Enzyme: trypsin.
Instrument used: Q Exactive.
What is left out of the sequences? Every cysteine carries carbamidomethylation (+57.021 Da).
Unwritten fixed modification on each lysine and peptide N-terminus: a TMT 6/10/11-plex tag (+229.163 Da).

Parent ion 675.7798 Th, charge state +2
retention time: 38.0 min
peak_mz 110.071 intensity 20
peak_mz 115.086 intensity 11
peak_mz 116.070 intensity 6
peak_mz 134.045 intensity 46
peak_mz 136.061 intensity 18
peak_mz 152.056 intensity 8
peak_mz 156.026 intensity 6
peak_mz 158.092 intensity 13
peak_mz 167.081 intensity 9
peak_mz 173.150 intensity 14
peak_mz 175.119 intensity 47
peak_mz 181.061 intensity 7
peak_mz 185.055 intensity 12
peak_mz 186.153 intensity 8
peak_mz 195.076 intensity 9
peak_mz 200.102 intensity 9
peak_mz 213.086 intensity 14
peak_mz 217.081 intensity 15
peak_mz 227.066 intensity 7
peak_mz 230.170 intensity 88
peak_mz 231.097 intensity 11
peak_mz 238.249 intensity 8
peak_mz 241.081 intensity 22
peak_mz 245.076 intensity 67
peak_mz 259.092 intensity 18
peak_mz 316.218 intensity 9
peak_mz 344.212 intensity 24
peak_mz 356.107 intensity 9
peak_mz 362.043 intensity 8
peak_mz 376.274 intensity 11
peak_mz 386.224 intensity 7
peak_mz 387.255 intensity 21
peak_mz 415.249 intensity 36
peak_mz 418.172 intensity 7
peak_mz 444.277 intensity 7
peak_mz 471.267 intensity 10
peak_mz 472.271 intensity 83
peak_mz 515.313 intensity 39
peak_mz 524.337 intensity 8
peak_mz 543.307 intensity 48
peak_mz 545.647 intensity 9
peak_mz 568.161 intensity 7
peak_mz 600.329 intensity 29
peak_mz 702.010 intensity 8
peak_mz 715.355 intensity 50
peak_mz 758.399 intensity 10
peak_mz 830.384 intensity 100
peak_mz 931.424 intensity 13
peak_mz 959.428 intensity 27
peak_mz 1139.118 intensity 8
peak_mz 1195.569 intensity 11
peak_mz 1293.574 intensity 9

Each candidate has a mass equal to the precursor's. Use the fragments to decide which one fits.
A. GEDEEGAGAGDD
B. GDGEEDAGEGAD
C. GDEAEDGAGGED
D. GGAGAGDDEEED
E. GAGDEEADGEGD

D; GGAGAGDDEEED. Series b and y, matched ions: 1 for A, 1 for B, 1 for C, 9 for D and 2 for E.

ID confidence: very strong, 99%
Fragment matches: 134.045 -> y1 | 344.212 -> b2 | 415.249 -> b3 | 472.271 -> b4 | 543.307 -> b5 | 600.329 -> b6 | 715.355 -> b7 | 830.384 -> b8 | 959.428 -> b9 | 245.076 -> y2-H2O | 316.218 -> a2 | 387.255 -> a3 | 444.277 -> a4 | 515.313 -> a5 | 931.424 -> a9 | 200.102 -> int. AGA | 231.097 -> int. EE-CO | 241.081 -> int. EE-H2O | 259.092 -> int. EE | 230.170 -> intact tag